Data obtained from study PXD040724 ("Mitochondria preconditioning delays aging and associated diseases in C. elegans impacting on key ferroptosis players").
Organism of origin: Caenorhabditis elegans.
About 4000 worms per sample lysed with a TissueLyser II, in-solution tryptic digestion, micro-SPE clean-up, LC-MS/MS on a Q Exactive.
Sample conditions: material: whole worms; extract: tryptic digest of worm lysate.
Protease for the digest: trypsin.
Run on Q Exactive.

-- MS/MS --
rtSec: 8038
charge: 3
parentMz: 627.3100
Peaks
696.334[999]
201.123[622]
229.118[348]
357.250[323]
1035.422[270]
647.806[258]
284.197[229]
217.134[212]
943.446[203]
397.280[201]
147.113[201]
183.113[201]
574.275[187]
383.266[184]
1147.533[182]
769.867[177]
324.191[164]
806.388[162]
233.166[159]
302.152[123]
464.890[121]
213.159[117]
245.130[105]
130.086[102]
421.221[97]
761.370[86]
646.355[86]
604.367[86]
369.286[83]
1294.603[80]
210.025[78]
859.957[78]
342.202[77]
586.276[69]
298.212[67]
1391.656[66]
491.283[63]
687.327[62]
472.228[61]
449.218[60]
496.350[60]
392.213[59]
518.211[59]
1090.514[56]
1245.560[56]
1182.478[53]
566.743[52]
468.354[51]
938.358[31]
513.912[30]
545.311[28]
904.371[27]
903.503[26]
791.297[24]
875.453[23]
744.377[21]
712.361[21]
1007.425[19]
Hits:
- EVLFPFGFHC[Carbamidomethyl]TGMPIK - 99%
Chemical formula: C89H130N20O21S2
Error: -4.2 ppm
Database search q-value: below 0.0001
Protein: Leucine--tRNA ligase (lars-1, Q09996)
Protein positions: 80-95
Species: Caenorhabditis elegans
Stretches of unproven order: E1-V2, G12-M13, P14-I15
Peak labels: 147.11 [y_1], 357.25 [y_3], 545.31 [y_5], 646.36 [y_6], 806.39 [y_7], 943.45 [y_8], 472.23 [y_8(2+)], 1090.51 [y_9], 1147.53 [y_10], 574.28 [y_10(2+)], 1294.60 [y_11], 647.81 [y_11(2+)], 1391.66 [y_12], 696.33 [y_12(2+)], 769.87 [y_13(2+)], 229.12 [b_2], 342.20 [b_3], 130.09 [y_1-17], 687.33 [y_12-18(2+)], 324.19 [b_3-18], 201.12 [a_2], 213.16 [int VL], 217.13 [int FP-28], 245.13 [int FP], 302.15 [int PFG], 449.22 [int FPFG], 586.28 [int PFGFH]